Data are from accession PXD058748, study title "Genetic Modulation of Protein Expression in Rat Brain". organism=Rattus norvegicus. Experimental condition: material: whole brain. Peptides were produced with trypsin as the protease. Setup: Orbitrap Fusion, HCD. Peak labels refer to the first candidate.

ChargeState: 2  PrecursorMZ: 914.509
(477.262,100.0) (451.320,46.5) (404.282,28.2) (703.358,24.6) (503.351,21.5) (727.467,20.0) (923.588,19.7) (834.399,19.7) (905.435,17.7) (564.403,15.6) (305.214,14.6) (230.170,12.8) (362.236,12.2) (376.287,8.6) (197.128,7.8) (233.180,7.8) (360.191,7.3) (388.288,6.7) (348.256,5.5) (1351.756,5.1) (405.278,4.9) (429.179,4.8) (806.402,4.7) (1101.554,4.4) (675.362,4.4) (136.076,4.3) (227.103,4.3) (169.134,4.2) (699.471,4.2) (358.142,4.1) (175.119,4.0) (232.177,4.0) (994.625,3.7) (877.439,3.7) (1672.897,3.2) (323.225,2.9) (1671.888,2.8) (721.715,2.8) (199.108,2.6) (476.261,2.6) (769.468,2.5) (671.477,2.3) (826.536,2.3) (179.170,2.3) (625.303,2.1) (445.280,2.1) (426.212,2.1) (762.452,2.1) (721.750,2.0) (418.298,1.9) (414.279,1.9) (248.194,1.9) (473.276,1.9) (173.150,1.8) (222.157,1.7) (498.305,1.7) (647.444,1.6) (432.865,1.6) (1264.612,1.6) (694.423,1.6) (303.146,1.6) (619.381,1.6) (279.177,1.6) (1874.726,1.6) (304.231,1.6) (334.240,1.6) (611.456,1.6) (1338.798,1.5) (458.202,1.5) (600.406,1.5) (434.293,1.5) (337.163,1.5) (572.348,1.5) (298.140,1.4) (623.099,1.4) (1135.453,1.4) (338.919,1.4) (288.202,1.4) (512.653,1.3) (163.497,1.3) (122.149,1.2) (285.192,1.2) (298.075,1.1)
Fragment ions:
m/z 136.076: imm(Y)
m/z 169.134: PV-CO internal
m/z 197.128: PV internal
m/z 199.108: PE-CO internal
m/z 227.103: PE internal
m/z 305.214: intact tag
m/z 334.240: a1
m/z 358.142: PEM internal
m/z 360.191: PVY internal
m/z 362.236: b1
m/z 429.179: PEMA internal
m/z 434.293: y1-NH3
m/z 451.320: y1
m/z 473.276: PVYL internal
m/z 477.262: b2
m/z 564.403: y2
m/z 625.303: PEMAPV internal
m/z 675.362: a4
m/z 703.358: b4
m/z 727.467: y3
m/z 806.402: a5
m/z 826.536: y4
m/z 834.399: b5
m/z 877.439: a6
m/z 905.435: b6
m/z 923.588: y5
m/z 994.625: y6
m/z 1101.554: b8
m/z 1264.612: b9
m/z 1351.756: y9
Ranked matches: {"[TMTpro]-GDPEMAPVYLK[TMTpro]": 0.99}
Modified residues: a TMTpro tag on the N-terminus and a TMTpro tag on K11; Chemical formula: C71[13C]14H136N14[15N]4O23S; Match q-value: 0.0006